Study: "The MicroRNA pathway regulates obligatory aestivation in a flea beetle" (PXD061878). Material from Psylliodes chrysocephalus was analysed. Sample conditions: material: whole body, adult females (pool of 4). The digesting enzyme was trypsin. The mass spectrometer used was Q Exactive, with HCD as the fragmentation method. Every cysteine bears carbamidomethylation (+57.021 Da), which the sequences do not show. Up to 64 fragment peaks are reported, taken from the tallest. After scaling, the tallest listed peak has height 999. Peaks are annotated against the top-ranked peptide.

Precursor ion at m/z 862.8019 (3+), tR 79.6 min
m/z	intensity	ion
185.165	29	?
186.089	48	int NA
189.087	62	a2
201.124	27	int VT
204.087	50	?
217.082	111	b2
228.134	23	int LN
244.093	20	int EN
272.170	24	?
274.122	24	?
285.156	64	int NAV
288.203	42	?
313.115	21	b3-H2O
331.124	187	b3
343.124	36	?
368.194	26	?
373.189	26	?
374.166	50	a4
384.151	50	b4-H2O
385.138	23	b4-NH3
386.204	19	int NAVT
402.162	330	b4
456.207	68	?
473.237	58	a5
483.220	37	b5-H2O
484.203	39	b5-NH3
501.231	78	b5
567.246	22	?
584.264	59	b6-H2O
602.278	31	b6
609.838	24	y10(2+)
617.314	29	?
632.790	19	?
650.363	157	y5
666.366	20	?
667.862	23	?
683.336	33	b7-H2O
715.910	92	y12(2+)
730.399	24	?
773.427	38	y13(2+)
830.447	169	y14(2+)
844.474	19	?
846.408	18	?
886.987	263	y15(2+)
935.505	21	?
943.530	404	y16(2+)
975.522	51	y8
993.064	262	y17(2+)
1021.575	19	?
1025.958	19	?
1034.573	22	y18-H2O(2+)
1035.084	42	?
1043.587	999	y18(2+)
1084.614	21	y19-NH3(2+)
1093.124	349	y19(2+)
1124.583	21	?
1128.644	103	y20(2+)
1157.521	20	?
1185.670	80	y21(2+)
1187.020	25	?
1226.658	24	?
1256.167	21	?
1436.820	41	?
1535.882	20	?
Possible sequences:
* SENAVTVLLNDVISRPLDVNYVR | almost certain, 99%
Modified residues: none
Elemental formula: C113H188N32O37
Error: +1.0 ppm
Explained intensity: 85%
Bond coverage: 13 of 22
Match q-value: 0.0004
Protein's organism: Psylliodes chrysocephalus
Neutral mass: 2585.384 Da
Order not fixed by the main ion series: S1-E2, V12-I13, S14-R15, P16-D18, V19-R23